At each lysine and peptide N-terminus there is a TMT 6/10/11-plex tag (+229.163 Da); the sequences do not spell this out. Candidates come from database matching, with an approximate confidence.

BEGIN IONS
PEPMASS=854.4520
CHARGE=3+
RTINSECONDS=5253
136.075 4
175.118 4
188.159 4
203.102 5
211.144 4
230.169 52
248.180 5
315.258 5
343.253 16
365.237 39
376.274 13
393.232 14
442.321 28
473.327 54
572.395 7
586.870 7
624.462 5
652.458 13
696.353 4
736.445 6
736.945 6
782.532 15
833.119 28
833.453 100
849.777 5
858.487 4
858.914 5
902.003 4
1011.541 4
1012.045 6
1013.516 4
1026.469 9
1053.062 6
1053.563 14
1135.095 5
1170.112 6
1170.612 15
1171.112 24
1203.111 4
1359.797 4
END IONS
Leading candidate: YM(+15.99)GYSNEIGESFRPLVPK
Certainty: very likely, 90%
Mods: oxidation on M2
Formula: C111[13C]8H183N25[15N]2O33S
Calculated mass: 2560.3401 Da
Precursor mass error: -2.3 ppm
Explained intensity: 48%
Bond coverage: 8 of 17
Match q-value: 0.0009
Taxon: Drosophila melanogaster
Observed mass: 2560.334 Da
Order not shown by the fragments: G3-E7, I8-E10, S11-R13, P14-L15
Fragment ions:
376.274 y1
473.327 y2
572.395 y3
782.532 y5
586.870 y8++
736.445 y11++
1011.541 y16++
393.232 b1
696.353 b4-CH4SO
1026.469 b7-CH4SO
365.237 a1
833.119 prec-CH4SO+++
136.075 imm. Y
230.169 whole tag
736.945 y11++ isotope
1012.045 y16++ isotope

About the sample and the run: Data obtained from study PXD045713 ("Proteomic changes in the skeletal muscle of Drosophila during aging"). Sample source (organism): Drosophila melanogaster. Conditions of this sample: run type: fraction series; strain: w1118; material: thorax (skeletal muscle), male; mixed conditions: age 1 week and 8 weeks; fraction: 4. Protein digestion was performed with trypsin. These are HCD spectra acquired on Orbitrap Fusion.